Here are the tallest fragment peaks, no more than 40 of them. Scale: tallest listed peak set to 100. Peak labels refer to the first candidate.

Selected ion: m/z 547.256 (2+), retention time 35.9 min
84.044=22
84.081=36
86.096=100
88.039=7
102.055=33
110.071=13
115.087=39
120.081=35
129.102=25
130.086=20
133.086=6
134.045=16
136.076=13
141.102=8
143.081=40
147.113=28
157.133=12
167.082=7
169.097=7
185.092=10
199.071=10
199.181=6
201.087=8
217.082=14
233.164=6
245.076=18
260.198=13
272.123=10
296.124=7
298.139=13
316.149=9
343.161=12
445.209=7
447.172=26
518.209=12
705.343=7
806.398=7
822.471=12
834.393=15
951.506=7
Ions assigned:
134.045 y1 +D
447.172 y4 +PSE
518.209 y5 +A
217.082 b2 +ES
316.149 b3 +V
245.076 y2-H2O
199.071 b2-H2O
298.139 b3-H2O
445.209 b4-H2O
102.055 a1
141.102 int. AP-CO
167.082 int. PS-H2O
169.097 int. AP
185.092 int. PS
84.044 imm. E-H2O
86.096 imm. L/I
88.039 imm. D
120.081 imm. F
Plausible peptides:
#1 ESVFIAPSED, 0.99
Calculated mass: 1092.4975 Da
Share of listed intensity explained: 51%
Precursor neutral mass: 1092.497 Da
Residues the ladder does not order: E1-S2, F4-I5, P7-E9

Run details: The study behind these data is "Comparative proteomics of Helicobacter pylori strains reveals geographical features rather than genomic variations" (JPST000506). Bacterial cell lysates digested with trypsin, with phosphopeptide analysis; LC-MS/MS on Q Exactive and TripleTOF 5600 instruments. Sample conditions: organism: Helicobacter pylori. The sample was digested using trypsin.